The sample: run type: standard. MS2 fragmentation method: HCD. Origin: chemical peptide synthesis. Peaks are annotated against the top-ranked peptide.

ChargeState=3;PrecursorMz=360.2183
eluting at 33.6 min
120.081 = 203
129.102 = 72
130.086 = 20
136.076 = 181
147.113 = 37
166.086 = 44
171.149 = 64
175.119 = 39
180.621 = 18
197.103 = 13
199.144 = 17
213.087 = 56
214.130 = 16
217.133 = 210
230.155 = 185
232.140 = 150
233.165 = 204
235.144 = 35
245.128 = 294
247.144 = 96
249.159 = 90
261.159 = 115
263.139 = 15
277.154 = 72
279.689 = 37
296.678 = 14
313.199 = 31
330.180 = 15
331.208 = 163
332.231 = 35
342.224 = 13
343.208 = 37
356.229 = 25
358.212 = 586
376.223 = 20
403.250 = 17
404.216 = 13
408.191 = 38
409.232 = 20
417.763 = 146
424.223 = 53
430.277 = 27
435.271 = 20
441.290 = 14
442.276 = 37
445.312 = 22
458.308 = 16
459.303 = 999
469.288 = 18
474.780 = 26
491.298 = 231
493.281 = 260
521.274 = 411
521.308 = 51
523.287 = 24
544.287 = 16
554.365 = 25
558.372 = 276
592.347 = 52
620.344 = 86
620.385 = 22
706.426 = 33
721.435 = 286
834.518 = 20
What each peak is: 147.113 = y1, 180.621 = y3^2, 459.303 = y4, 230.155 = y4^2, 558.372 = y5, 279.689 = y5^2, 721.435 = y6, 834.518 = y7, 417.763 = y7^2, 491.298 = y8^2, 245.128 = b2, 358.212 = b3, 521.274 = b4, 620.344 = b5, 129.102 = y1-18, 130.086 = y1-17, 342.224 = y3-18, 343.208 = y3-17, 441.290 = y4-18, 442.276 = y4-17, 217.133 = a2, 493.281 = a4, 592.347 = a5, 171.149 = internal VV-28, 199.144 = internal VV, 214.130 = internal GR, 233.165 = internal FL-28, 235.144 = internal YV-28, 249.159 = internal LY-28, 261.159 = internal FL, 263.139 = internal YV, 277.154 = internal LY, 313.199 = internal VGR, 376.223 = internal LYV, 424.223 = internal FLY, 523.287 = internal FLYV, 120.081 = imm F, 136.076 = imm Y
Likeliest peptide: PFLYVVGRK
Assignment confidence: near certain
Close rivals: none close
Modifications: none; Formula: C53H83N13O11; Matched intensity: 84%; Bond coverage: 7 of 8; Measured neutral mass: 1077.633 Da; Order not fixed by the main ion series: G7-R8